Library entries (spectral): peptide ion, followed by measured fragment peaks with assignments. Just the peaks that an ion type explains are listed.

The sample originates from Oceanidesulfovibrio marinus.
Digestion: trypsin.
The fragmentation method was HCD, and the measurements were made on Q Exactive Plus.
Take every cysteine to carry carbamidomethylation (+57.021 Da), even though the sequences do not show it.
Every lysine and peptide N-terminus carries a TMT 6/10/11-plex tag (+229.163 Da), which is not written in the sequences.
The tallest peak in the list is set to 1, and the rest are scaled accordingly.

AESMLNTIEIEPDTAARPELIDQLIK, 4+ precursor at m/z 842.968
(955.051,1.00)(y15²⁺) (376.275,0.50)(y1) (489.359,0.38)(y2) (976.496,0.23)(b7) (761.406,0.23)(b5) (1140.637,0.21)(y18²⁺) (648.322,0.20)(b4) (849.011,0.20)(y13²⁺)
(1019.573,0.19)(y16²⁺) (243.134,0.17)(int IE) (1076.114,0.17)(y17²⁺) (1218.622,0.16)(b9) (875.448,0.16)(b6) (958.486,0.15)(b7-H2O) (215.139,0.12)(int TI) (730.503,0.11)(y4)
(230.170,0.10)(cleaved tag) (198.087,0.09)(int NT-H2O) (602.442,0.09)(y3) (197.128,0.08)(int TI-H2O) (1089.581,0.08)(b8) (1010.567,0.07)(y16-H2O²⁺) (344.181,0.06)(int TIE) (216.098,0.05)(int NT)
(1131.630,0.05)(y18-H2O²⁺) (225.123,0.05)(int IE-H2O) (187.144,0.05)(int TI-CO) (906.527,0.04)(y14²⁺) (845.529,0.04)(y5) (228.134,0.04)(int LN) (244.092,0.04)(int DQ) (762.968,0.04)(y11²⁺)
(1071.560,0.04)(b8-H2O)
Chance of being right: 0.99

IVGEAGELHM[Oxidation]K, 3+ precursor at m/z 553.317
(531.984,1.00)(parent-CH4SO³⁺) (110.072,0.70)(immonium H) (459.312,0.55)(y2-CH4SO) (298.689,0.45)(y3-CH4SO²⁺) (885.488,0.41)(b7) (376.275,0.40)(y1) (230.170,0.28)(cleaved tag) (330.688,0.28)(y3²⁺)
(998.572,0.24)(b8) (523.311,0.21)(y2) (596.371,0.19)(y3-CH4SO) (628.385,0.15)(b4) (568.319,0.12)(b9²⁺) (756.445,0.12)(b6) (387.230,0.11)(y4²⁺) (102.055,0.10)(immonium E)
(343.254,0.10)(b1) (355.231,0.09)(y4-CH4SO²⁺) (699.423,0.08)(b5) (660.369,0.06)(y3) (442.323,0.06)(b2) (547.313,0.05)(parent-H2O³⁺) (857.491,0.04)(a7) (258.109,0.03)(int GEA)
(315.258,0.03)(a1) (641.834,0.03)(b10²⁺)
Chance of being right: 0.99

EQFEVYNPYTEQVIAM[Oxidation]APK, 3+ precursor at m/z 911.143
(473.328,1.00)(y2) (1139.556,0.60)(b7) (544.365,0.31)(y3) (230.170,0.30)(cleaved tag) (376.275,0.29)(y1) (762.438,0.28)(y5) (862.451,0.25)(b5) (875.522,0.24)(y6)
(691.400,0.22)(y4) (1025.513,0.20)(b6) (344.160,0.19)(int PYT-H2O) (136.075,0.18)(immonium Y) (698.440,0.15)(y5-CH4SO) (811.523,0.15)(y6-CH4SO) (619.267,0.14)(int PYTEQ) (627.401,0.13)(y4-CH4SO)
(362.170,0.10)(int PYT) (763.381,0.10)(b4)
Chance of being right: 0.99

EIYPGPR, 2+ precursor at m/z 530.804
(175.119,1.00)(y1) (635.359,0.86)(b3) (230.170,0.71)(cleaved tag) (255.145,0.63)(y2-NH3) (136.075,0.58)(immonium Y) (409.218,0.50)(y4-NH3) (789.433,0.44)(b5) (359.212,0.41)(b1)
(472.296,0.41)(b2) (158.092,0.33)(y1-NH3) (331.217,0.29)(a1) (702.392,0.27)(y6) (426.245,0.21)(y4) (112.087,0.18)(immonium R-NH3) (589.309,0.13)(y5) (312.165,0.11)(y3-NH3)
(444.300,0.11)(a2) (157.108,0.09)(y1-H2O) (102.055,0.09)(immonium E) (607.364,0.09)(a3) (272.171,0.08)(y2) (155.081,0.07)(int PG)
Chance of being right: 0.98